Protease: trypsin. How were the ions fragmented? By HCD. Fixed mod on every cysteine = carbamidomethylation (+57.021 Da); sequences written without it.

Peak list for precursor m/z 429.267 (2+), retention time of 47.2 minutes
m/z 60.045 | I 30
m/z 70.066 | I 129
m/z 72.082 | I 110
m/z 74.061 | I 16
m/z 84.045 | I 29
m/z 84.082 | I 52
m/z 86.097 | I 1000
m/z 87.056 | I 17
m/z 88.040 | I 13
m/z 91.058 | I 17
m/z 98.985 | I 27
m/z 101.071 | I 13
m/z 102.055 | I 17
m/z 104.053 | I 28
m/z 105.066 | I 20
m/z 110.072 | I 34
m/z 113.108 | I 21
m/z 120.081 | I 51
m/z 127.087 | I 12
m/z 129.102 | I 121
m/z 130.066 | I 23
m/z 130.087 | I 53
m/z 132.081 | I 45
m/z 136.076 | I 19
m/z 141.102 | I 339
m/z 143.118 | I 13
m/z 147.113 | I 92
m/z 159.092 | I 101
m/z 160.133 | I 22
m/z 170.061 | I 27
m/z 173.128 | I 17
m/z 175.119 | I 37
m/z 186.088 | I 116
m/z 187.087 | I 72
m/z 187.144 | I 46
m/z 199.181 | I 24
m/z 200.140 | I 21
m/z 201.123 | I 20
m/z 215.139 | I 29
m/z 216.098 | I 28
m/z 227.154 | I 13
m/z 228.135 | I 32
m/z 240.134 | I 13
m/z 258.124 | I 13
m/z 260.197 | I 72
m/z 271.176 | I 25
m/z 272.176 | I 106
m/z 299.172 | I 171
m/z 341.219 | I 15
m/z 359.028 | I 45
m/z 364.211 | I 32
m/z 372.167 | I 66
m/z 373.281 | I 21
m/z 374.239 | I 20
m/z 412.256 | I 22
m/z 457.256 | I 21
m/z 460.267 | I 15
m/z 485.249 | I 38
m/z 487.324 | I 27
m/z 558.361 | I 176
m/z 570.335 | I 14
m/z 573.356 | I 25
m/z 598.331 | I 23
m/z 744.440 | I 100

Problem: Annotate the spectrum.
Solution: 147.113 (y1) | 260.197 (y2) | 373.281 (y3) | 487.324 (y4) | 558.361 (y5) | 744.440 (y6) | 485.249 (b4) | 598.331 (b5) | 129.102 (y1-18) | 130.087 (y1-17) | 364.211 (y6-17^2) | 272.176 (a2) | 457.256 (a4) | 186.088 (internal-AN) | 200.140 (internal-NL-28) | 228.135 (internal-NL) | 258.124 (internal-WA) | 299.172 (internal-ANL) | 341.219 (internal-NLI) | 372.167 (internal-WAN) | 412.256 (internal-ANLI) | 84.082 (K-17 immonium) | 86.097 (L/I immonium) | 87.056 (N immonium) | 159.092 (W immonium)

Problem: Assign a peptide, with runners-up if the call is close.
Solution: LWANLIK
Confidence: 0.99
Runners-up: -